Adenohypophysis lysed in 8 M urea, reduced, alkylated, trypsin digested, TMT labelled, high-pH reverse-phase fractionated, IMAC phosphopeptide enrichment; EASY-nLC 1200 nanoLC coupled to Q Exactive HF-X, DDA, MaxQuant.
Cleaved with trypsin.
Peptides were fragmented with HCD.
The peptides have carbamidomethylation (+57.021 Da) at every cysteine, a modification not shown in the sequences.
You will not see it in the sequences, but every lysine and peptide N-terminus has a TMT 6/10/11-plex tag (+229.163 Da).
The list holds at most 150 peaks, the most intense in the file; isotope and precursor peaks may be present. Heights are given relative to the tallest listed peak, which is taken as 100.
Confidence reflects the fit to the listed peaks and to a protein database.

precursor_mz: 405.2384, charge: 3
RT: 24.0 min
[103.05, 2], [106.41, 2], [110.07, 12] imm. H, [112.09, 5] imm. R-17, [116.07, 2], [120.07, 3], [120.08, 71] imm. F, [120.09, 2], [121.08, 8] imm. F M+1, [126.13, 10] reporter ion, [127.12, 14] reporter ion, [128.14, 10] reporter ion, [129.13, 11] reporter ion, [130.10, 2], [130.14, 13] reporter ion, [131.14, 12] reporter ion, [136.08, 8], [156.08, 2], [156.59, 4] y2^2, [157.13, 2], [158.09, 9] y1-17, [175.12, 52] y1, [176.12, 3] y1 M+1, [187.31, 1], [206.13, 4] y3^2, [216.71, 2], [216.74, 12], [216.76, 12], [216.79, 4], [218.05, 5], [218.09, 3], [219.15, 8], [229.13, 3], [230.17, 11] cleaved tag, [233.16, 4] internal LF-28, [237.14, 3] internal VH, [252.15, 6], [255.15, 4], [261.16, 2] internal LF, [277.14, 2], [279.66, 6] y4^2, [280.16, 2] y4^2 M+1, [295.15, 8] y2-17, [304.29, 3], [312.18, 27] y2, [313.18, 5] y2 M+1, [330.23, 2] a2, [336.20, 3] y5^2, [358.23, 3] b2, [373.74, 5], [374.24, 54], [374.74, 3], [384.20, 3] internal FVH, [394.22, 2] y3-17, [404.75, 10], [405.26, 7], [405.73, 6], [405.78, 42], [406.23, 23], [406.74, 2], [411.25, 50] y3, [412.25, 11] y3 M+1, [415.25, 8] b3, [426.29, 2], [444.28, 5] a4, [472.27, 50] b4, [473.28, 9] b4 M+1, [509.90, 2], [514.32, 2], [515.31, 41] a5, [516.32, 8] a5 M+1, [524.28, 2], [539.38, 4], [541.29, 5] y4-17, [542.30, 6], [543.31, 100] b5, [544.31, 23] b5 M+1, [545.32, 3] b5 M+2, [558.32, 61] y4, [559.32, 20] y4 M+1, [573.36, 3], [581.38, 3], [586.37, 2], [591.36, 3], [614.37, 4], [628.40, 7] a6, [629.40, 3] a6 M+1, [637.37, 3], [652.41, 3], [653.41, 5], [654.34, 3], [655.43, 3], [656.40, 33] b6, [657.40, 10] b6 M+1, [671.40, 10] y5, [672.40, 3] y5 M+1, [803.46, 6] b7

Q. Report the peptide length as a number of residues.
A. Residue count: 10.

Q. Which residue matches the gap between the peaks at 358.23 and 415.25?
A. The observed gap, 57.02, agrees with the residue mass of glycine (G), 57.02.

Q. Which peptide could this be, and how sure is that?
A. GAGGALFVHR
Estimated confidence: 99%

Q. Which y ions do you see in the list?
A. y1, y2, y3, y4 and y5.

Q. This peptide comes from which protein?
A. NADH dehydrogenase [ubiquinone] flavoprotein 2, mitochondrial (Ndufv2, P19234), residues 32 to 41.

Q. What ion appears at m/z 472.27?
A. The peak at m/z 472.27 is b4: the first 4 residues (GAGG), charge 1+.